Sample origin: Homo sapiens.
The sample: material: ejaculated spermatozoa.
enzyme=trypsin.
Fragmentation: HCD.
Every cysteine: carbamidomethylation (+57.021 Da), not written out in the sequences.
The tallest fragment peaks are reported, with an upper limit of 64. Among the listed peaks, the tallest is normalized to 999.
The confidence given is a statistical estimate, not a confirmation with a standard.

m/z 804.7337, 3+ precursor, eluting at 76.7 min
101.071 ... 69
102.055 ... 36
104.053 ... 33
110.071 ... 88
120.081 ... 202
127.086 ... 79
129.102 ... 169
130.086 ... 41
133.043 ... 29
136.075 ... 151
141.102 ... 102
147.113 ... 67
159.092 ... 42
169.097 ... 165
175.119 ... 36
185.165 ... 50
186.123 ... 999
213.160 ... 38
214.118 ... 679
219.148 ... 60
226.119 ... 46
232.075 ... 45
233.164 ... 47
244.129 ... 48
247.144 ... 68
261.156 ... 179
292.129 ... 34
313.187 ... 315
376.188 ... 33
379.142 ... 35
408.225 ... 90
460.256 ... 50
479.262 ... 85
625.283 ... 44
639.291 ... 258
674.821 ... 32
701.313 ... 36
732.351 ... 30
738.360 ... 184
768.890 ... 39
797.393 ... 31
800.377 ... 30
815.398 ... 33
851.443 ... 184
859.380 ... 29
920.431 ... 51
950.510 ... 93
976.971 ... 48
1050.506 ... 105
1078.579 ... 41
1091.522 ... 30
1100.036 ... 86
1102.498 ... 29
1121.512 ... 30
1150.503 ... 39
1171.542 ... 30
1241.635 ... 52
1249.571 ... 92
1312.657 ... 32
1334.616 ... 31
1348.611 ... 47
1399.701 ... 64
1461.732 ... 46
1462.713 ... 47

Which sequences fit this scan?
NVVFIDMGHSAYQVLVCAFNK - 0.99

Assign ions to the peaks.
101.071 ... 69 imm(Q)
102.055 ... 36 unknown
104.053 ... 33 imm(M)
110.071 ... 88 imm(H)
120.081 ... 202 imm(F)
127.086 ... 79 unknown
129.102 ... 169 y1-H2O
130.086 ... 41 y1-NH3
133.043 ... 29 imm(C(cam))
136.075 ... 151 imm(Y)
141.102 ... 102 unknown
147.113 ... 67 y1
159.092 ... 42 unknown
169.097 ... 165 unknown
175.119 ... 36 unknown
185.165 ... 50 internal VL-CO
186.123 ... 999 a2
213.160 ... 38 internal VL
214.118 ... 679 b2
219.148 ... 60 internal VF-CO
226.119 ... 46 unknown
232.075 ... 45 internal CA
233.164 ... 47 unknown
244.129 ... 48 y2-NH3
247.144 ... 68 internal VF
261.156 ... 179 y2
292.129 ... 34 internal YQ
313.187 ... 315 b3
376.188 ... 33 internal FID
379.142 ... 35 internal CAF
408.225 ... 90 y3
460.256 ... 50 b4
479.262 ... 85 y4
625.283 ... 44 unknown
639.291 ... 258 y5
674.821 ... 32 unknown
701.313 ... 36 unknown
732.351 ... 30 unknown
738.360 ... 184 y6
768.890 ... 39 y13++
797.393 ... 31 y14++
800.377 ... 30 unknown
815.398 ... 33 unknown
851.443 ... 184 y7
859.380 ... 29 unknown
920.431 ... 51 y16++
950.510 ... 93 y8
976.971 ... 48 y17++
1050.506 ... 105 y18++
1078.579 ... 41 y9
1091.522 ... 30 y19-NH3++
1100.036 ... 86 y19++
1102.498 ... 29 unknown
1121.512 ... 30 unknown
1150.503 ... 39 unknown
1171.542 ... 30 b11
1241.635 ... 52 y10
1249.571 ... 92 unknown
1312.657 ... 32 y11
1334.616 ... 31 b12
1348.611 ... 47 unknown
1399.701 ... 64 y12
1461.732 ... 46 unknown
1462.713 ... 47 unknown

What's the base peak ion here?
m/z 186.123 is due to a2, that is, the first 2 residues (NV), charge 1+, minus CO.

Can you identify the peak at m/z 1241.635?
m/z 1241.635 = y10; the last 10 residues (YQVLVCAFNK), charge 1+.